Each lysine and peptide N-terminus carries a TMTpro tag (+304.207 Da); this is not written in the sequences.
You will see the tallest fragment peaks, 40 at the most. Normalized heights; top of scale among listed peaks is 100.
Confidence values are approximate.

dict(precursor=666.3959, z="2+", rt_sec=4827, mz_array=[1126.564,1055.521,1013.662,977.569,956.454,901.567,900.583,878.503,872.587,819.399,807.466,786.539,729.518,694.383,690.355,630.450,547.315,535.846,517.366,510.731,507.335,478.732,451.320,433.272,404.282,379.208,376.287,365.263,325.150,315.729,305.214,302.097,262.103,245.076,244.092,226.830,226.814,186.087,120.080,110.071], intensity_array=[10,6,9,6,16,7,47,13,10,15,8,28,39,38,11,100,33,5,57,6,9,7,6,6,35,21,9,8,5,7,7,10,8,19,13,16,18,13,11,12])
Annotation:
186.087  internal-GQ
244.092  y2-H2O
245.076  y2-NH3
262.103  y2
302.097  y3-NH3
305.214  cleaved tag
376.287  a1
404.282  b1
517.366  b2
630.450  b3
729.518  b4
786.539  b5
872.587  a6
900.583  b6
1013.662  b7
Hits: {"VILVGNLGQD": 0.99}
PTMs: only the fixed ones | Calculated mass: 1330.7781 Da | Error: -0.6 ppm | Intensity explained: 57% | Precursor neutral mass: 1330.777 Da | Termini: one end was not made by the enzyme | Residues the ladder does not order: Q9-D10

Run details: enzyme=trypsin. Instrument of acquisition: Orbitrap Fusion Lumos.